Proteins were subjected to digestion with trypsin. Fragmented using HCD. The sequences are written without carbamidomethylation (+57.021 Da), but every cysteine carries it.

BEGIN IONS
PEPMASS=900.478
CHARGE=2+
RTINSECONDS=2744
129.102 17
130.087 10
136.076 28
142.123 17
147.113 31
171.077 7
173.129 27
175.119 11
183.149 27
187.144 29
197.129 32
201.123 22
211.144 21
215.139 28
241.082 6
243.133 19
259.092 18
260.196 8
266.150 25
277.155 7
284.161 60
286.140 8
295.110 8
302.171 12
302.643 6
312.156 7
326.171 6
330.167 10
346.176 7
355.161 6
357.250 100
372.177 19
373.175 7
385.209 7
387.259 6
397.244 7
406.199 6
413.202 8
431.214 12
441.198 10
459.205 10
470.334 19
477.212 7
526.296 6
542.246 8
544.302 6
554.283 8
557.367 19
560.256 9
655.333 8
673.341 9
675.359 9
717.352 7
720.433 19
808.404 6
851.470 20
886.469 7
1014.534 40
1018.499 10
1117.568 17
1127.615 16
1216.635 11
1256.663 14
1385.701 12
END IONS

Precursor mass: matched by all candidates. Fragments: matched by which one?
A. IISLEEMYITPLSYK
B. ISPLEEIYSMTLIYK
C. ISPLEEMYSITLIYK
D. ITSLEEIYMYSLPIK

Option: D; peptide: ITSLEEIYMYSLPIK. Matched b and y ion counts: 1 for A, 2 for B, 2 for C and 15 for D.

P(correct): 99%
Fragment annotation: 129.102 is y1-H2O; 130.087 is y1-NH3; 136.076 is Y immonium; 147.113 is y1; 173.129 is SL-CO internal; 183.149 is LP-CO internal; 187.144 is a2; 197.129 is b2-H2O; 201.123 is SL internal; 211.144 is LP internal; 215.139 is b2; 241.082 is EE-H2O internal; 243.133 is LE internal; 259.092 is EE internal; 260.196 is y2; 277.155 is IY internal; 284.161 is b3-H2O; 295.110 is YM internal; 302.171 is b3; 312.156 is SLE-H2O internal; 330.167 is SLE internal; 357.250 is y3; 372.177 is LEE internal; 397.244 is b4-H2O; 406.199 is EIY internal; 431.214 is TSLE internal; 470.334 is y4; 544.302 is b5; 557.367 is y5; 655.333 is b6-H2O; 673.341 is b6; 720.433 is y6; 851.470 is y7; 1014.534 is y8; 1127.615 is y9; 1256.663 is y10; 1385.701 is y11